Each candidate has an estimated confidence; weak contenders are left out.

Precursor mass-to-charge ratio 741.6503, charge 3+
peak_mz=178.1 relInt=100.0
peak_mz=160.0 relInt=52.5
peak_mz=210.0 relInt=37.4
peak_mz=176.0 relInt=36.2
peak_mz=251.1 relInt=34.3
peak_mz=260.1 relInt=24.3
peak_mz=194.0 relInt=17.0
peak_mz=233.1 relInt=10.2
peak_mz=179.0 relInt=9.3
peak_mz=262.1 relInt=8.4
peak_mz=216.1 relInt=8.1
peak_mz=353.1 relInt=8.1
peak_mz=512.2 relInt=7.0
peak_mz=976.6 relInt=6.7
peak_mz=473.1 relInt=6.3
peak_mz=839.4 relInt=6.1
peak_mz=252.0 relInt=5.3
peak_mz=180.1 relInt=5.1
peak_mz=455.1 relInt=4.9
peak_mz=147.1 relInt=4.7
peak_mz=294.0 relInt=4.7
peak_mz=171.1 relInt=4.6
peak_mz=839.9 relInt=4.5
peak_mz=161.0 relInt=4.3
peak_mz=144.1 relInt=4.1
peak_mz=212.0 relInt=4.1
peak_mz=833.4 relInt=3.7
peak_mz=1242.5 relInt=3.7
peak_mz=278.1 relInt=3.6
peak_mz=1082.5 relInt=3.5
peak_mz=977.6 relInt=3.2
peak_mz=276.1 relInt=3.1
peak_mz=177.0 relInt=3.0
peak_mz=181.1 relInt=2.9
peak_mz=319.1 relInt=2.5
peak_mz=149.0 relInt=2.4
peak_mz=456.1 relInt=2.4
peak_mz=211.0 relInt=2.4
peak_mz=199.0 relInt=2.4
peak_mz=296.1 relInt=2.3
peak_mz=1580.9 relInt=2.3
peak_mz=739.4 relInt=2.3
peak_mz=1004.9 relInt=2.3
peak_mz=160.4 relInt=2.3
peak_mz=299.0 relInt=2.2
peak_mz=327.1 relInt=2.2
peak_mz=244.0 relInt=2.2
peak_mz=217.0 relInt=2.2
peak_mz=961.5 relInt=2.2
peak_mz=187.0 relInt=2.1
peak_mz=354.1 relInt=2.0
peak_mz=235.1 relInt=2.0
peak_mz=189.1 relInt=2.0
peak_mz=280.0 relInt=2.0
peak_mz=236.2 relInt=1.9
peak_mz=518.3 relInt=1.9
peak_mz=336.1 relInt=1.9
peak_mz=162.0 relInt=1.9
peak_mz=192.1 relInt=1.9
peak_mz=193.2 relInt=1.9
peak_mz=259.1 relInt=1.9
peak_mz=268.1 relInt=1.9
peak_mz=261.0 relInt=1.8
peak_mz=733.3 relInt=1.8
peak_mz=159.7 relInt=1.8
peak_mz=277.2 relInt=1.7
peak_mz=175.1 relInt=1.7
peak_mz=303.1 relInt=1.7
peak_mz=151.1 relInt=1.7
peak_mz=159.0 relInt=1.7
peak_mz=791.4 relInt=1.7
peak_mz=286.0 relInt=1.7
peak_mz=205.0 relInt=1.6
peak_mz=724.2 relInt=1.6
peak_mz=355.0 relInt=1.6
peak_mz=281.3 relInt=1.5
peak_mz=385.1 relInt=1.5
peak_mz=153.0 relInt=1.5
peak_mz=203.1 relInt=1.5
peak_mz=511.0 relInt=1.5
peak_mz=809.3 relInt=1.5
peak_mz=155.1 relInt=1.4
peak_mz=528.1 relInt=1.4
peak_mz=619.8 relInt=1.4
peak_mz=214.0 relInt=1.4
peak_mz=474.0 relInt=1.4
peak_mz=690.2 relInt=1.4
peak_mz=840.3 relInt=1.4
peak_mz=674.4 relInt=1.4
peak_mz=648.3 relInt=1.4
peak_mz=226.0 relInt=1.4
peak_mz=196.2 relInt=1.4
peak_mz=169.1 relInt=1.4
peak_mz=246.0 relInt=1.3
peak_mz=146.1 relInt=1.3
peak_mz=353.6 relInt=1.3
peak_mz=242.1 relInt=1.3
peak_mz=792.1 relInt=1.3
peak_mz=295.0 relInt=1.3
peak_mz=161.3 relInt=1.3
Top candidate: SQSENPSEC(cam)QDKGEEELEK
Estimated probability: 0.85
Theoretical neutral mass: 2221.9281 Da; Mass error: +0.4 ppm; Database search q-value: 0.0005; Measured neutral mass: 2221.929 Da
Peak labels: 147.1: y1 | 199.0: b2-NH3 | 216.1: b2 | 260.1: y4²⁺ | 276.1: y2 | 833.4: y7 | 839.4: y14²⁺ | 961.5: y8

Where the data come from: Protease used: trypsin. The fragmentation method was HCD. Expect fragment mass errors of up to 0.5 m/z.